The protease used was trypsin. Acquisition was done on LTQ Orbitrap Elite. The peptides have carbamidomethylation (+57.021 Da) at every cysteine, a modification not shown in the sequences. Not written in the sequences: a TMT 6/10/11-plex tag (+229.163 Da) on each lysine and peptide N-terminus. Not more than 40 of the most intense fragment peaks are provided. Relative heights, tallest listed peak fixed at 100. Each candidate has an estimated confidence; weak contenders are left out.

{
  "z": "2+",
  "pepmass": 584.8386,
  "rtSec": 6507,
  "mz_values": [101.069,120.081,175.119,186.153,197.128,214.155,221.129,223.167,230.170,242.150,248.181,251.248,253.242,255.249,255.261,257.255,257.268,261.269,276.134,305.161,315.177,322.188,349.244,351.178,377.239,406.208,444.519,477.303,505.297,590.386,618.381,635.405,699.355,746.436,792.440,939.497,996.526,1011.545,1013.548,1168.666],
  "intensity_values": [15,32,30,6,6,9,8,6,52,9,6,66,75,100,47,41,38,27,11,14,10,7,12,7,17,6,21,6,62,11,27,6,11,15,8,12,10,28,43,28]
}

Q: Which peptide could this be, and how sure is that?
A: FQIQTFR
Reliability: confident
Alternatives: none found

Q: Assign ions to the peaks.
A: b2 at 505.297; tag ion at 230.170; imm F at 120.081; y1 at 175.119; precursor at 1168.666; b3 at 618.381; b1 at 377.239; b4 at 746.436; y2-NH3 at 305.161; a1 at 349.244; a3 at 590.386; y6 at 792.440; y2 at 322.188; y3-NH3 at 406.208; a2 at 477.303

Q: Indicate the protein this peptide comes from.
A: Phosphatidylethanolamine binding protein 1 (A0A3Q2D9X0), residues 149 to 155.